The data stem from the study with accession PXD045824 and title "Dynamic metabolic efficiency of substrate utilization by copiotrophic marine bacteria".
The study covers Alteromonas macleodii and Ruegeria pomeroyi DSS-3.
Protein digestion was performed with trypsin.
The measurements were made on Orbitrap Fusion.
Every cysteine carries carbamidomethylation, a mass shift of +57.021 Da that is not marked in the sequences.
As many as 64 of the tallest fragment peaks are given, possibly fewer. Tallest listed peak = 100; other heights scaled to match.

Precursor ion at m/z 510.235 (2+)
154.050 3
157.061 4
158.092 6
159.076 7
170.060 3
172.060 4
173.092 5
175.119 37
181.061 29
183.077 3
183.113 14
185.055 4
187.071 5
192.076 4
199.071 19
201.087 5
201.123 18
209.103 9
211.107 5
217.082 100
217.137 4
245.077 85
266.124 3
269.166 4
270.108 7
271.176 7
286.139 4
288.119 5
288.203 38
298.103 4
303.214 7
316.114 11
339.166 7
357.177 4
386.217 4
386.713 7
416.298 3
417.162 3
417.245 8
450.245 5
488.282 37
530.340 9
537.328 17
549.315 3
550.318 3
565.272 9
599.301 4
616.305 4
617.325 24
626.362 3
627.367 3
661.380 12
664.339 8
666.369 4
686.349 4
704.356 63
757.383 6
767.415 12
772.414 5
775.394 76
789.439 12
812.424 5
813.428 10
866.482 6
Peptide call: DEASEAEIR
Estimated confidence: 99%
Theoretical neutral mass: 1018.4567 Da
Explained intensity: 63%
Bond coverage: 7 of 8
Species: Ruegeria pomeroyi
Precursor neutral mass: 1018.455 Da
Order taken from the database: D1-E2
Ions assigned: a2 = 217.082, b2 = 245.077, y7 = 775.394, y6 = 704.356, y2 = 288.203, y1 = 175.119, y4 = 488.282, y5 = 617.325, b3 = 316.114, y3 = 417.245, y2-17 = 271.176, internal AS = 159.076, y7-18 = 757.383, y1-17 = 158.092, internal EA = 201.087, a3 = 288.119, internal EA-28 = 173.092, y6-18 = 686.349, b3-18 = 298.103, internal EASE = 417.162, internal EA-18 = 183.077
Further peaks fit a co-eluting peptide: AHGIDAVVTEPHKR, charge 3, m/z 510.61; its peaks: b2 = 209.103, b3 = 266.124, y2 = 303.214, y4 = 537.328, b6 = 565.272, b7 = 664.339, y5 = 666.369, y6 = 767.415, y7 = 866.482